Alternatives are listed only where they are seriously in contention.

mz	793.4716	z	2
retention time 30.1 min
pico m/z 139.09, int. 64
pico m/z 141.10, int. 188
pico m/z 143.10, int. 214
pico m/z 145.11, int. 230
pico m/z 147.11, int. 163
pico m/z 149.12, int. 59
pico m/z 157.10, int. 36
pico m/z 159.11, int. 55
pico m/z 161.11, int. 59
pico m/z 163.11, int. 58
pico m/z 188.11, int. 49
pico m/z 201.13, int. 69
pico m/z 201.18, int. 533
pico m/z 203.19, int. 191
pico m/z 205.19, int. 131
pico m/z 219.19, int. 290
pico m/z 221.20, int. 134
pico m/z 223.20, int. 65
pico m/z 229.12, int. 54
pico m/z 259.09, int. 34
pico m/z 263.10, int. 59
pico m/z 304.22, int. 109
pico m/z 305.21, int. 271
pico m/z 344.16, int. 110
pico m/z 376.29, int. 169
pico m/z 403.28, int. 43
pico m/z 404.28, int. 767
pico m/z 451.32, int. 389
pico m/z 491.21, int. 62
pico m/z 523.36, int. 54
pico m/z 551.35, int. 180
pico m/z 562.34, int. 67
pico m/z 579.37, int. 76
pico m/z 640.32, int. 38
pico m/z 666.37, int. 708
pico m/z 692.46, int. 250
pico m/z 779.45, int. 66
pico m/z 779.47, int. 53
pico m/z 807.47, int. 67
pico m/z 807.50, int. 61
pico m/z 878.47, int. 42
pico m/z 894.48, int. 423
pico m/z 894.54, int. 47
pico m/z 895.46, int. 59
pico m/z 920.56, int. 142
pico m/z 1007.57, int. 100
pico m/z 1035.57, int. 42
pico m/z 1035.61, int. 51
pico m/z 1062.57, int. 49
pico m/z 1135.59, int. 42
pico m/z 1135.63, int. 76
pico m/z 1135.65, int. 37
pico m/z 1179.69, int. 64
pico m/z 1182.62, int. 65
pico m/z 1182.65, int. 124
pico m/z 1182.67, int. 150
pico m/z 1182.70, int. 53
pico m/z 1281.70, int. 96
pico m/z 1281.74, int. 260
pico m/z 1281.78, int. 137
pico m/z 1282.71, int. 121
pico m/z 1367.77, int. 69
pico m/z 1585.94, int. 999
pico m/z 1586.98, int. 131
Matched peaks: 305.21: whole tag, 376.29: a1, 404.28: b1, 451.32: y1, 491.21: int FDID, 523.36: a2, 551.35: b2, 562.34: y2-NH3, 579.37: y2, 666.37: b3, 692.46: y3, 779.45: b4, 807.50: y4, 894.48: b5, 920.56: y5, 1007.57: b6, 1035.61: y6, 1135.63: b7, 1182.67: y7, 1585.94: p
Top candidate: [+304.2054]-VFDIDLQK[+304.2054] (99%)
PTMs: an iTRAQ 8-plex tag on the N-terminus and an iTRAQ 8-plex tag on K8; Molecular formula: C59[13C]14H120N16[15N]2O20; Matched intensity: 52%; Bonds covered: 7 of 7; Residues the ladder does not order: none

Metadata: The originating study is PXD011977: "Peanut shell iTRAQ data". The sample derives from Arachis hypogaea. Conditions of this sample: run type: fraction series; material: shell; extract: high-pH reversed-phase peptide fraction; itraq channels: mixed treatment conditions. Protein cleavage by trypsin. Which instrument? TripleTOF 5600.